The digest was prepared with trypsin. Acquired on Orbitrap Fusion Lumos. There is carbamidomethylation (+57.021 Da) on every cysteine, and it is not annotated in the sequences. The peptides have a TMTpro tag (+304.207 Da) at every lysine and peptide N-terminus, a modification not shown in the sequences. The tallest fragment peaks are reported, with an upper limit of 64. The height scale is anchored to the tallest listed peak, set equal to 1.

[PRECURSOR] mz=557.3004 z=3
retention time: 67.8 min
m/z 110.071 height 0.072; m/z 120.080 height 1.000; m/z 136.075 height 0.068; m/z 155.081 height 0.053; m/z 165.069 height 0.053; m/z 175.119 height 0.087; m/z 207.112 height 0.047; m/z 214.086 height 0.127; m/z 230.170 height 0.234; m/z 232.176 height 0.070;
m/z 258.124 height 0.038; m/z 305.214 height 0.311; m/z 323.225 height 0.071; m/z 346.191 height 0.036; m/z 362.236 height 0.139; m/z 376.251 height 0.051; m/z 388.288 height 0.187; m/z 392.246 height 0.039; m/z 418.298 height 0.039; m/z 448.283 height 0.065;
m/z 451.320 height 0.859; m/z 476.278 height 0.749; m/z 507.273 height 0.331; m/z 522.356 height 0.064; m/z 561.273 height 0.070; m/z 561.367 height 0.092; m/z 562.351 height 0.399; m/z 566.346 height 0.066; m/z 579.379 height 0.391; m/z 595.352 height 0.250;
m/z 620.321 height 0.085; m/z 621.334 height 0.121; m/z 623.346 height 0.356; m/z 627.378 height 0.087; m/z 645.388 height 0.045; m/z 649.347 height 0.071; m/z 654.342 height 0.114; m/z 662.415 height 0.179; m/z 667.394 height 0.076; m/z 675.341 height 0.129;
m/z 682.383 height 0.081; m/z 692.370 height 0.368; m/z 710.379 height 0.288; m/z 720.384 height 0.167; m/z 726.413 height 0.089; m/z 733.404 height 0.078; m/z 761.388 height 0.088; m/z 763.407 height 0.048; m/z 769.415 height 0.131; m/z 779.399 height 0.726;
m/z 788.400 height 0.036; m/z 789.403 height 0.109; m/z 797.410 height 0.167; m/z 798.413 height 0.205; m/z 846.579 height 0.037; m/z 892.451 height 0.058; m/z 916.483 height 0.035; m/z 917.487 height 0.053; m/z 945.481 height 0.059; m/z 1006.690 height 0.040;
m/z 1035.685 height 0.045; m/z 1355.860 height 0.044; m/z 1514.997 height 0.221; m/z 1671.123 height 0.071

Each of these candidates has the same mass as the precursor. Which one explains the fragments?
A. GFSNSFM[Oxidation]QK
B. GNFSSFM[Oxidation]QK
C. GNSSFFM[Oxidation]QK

GNFSSFM[Oxidation]QK (B). Per candidate, the matched b and y ions number 6 for A, 8 for B and 6 for C.

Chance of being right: 0.99
Peak identities: 120.080 = F immonium; 305.214 = whole tag; 362.236 = b1; 448.283 = a2; 451.320 = y1; 476.278 = b2; 561.367 = y2-18; 562.351 = y2-17; 579.379 = y2; 595.352 = a3; 623.346 = b3; 662.415 = y3-64; 682.383 = a4; 692.370 = b4-18; 710.379 = b4; 726.413 = y3; 769.415 = a5; 779.399 = b5-18; 797.410 = b5